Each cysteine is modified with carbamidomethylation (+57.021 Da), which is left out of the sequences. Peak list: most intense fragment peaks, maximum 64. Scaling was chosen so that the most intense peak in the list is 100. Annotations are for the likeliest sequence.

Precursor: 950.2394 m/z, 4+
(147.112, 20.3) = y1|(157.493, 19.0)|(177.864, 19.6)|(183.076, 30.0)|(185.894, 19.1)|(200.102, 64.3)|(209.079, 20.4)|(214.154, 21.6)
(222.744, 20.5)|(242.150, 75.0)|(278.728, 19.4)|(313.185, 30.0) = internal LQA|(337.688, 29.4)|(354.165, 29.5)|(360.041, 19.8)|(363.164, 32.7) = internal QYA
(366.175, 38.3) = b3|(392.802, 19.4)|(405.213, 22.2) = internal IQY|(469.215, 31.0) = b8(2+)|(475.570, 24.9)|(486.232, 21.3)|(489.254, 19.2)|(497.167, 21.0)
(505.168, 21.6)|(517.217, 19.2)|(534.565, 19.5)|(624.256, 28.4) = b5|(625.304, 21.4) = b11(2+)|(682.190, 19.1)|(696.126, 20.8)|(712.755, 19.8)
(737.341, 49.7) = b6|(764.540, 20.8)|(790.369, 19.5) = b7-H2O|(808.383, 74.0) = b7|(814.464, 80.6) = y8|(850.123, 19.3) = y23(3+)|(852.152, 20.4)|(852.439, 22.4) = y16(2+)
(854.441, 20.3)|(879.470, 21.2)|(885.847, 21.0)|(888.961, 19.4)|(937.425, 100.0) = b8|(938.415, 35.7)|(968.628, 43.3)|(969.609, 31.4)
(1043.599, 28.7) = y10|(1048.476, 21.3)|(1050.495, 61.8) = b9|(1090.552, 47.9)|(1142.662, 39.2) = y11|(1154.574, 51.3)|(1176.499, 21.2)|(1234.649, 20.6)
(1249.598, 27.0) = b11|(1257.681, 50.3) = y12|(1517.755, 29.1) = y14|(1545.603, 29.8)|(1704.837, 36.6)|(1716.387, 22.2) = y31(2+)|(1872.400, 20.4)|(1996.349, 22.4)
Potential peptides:
* VHEEEIAELQAQIQYAQISVEMDVTKPDLSAALK selected as M+1 - 75%
* VHEEEIAELQAQIQYAQ(deam)ISVEMDVTKPDLSAALK - 15%
Protein match: Neurofilament light polypeptide (NEFL, P07196)

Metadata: The sample derives from Homo sapiens. Sample details: clinical group: histologically normal; time: adult; material: spinal cord; extract: SDS-PAGE gel protein fractionation; method: gel fractionation, LTQ Orbitrap Elite; fraction: 10. Protein digestion was performed with trypsin. The experiment used HCD for fragmentation.